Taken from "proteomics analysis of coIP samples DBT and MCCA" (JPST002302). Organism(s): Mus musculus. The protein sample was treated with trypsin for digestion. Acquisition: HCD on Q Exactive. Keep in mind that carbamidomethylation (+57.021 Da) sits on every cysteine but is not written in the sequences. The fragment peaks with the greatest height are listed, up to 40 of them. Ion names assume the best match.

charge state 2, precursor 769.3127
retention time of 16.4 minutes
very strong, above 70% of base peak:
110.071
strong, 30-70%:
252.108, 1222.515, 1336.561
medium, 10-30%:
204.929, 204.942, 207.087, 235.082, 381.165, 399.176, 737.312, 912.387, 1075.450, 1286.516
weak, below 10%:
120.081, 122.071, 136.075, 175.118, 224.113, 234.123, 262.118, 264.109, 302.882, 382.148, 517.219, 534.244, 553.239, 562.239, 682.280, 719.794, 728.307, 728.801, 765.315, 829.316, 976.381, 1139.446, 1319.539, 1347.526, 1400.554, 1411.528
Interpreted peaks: y1 +R = 175.118; y4 +M(diox)NT = 553.239; y5 +E = 682.280; y6 +M(ox) = 829.316; y7 +F = 976.381; y8 +Y = 1139.446; y9 +F = 1286.516; y10 +N = 1400.554; b2 +HN = 252.108; b3 +F = 399.176; b4 +Y = 562.239; y6-CH4SO = 765.315; y7-CH4SO = 912.387; y8-CH4SO = 1075.450; y9-CH4SO = 1222.515; y10-CH4SO = 1336.561; b2-NH3 = 235.082; b3-H2O = 381.165; b3-NH3 = 382.148; a2 = 224.113; a4 = 534.244; parent-CH4SO²⁺ = 737.312; internal NF-CO = 234.123; internal NF = 262.118; Imm-H = 110.071; Imm-F = 120.081; Imm-Y = 136.075
Rank 1: HNFYFM(ox)EM(diox)NTR, probability 85% or something else, probability 15%
Formula: C66H92N18O21S2
Cleavages seen: 8 of 10
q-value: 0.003
From protein: Methylcrotonoyl-CoA carboxylase subunit alpha, mitochondrial (Mccc1, Q99MR8)
Position in protein: 325-335
Taxon: Mus musculus
Measured neutral mass: 1536.611 Da
Order not shown by the fragments: M8-T10